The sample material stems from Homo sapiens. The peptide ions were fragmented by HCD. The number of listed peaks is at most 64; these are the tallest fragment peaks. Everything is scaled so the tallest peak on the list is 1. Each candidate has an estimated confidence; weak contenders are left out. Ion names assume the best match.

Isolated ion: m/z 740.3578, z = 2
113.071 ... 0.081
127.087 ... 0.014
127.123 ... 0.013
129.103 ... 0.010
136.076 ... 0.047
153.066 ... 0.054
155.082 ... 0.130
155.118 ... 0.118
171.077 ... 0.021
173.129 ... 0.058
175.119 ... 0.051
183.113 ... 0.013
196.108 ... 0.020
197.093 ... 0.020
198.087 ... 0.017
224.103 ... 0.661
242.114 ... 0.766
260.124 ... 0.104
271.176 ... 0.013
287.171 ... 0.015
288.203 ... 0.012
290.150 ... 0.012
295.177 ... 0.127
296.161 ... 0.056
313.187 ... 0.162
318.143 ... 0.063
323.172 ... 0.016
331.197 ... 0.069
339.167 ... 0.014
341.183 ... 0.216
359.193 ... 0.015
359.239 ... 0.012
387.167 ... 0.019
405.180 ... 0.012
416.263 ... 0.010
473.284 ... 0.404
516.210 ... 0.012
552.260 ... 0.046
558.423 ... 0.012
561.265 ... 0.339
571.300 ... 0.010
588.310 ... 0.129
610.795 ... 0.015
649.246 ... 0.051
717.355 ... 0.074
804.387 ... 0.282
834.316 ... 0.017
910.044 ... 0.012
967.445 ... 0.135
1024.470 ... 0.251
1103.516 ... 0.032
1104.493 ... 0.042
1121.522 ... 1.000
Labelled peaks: {"175.119": "y1 +R", "288.203": "y2 +L", "359.239": "y3 +A", "416.263": "y4 +G", "473.284": "y5 +G", "588.310": "y6 +D", "717.355": "y7 +E", "804.387": "y8 +S", "967.445": "y9 +Y", "1024.470": "y10 +G", "1121.522": "y11 +P", "561.265": "y11++", "610.795": "y12++ +V", "260.124": "b3 +AST", "359.193": "b4 +V", "271.176": "y2-NH3", "1103.516": "y11-H2O", "1104.493": "y11-NH3", "552.260": "y11-H2O++", "242.114": "b3-H2O", "341.183": "b4-H2O", "331.197": "a4", "127.087": "internal PG-CO", "155.082": "internal PG", "318.143": "internal PGY", "405.180": "internal PGYS", "649.246": "internal PGYSED", "136.076": "imm. Y"}
Best match: ASTVPGYSEDGGALR, almost certain, 99%
PTMs: none | Calculated mass: 1478.7001 Da | Matched intensity: 73% | Protein: WD repeat domain phosphoinositide-interacting protein 1 (WIPI1, Q5MNZ9) | Residues: 393-407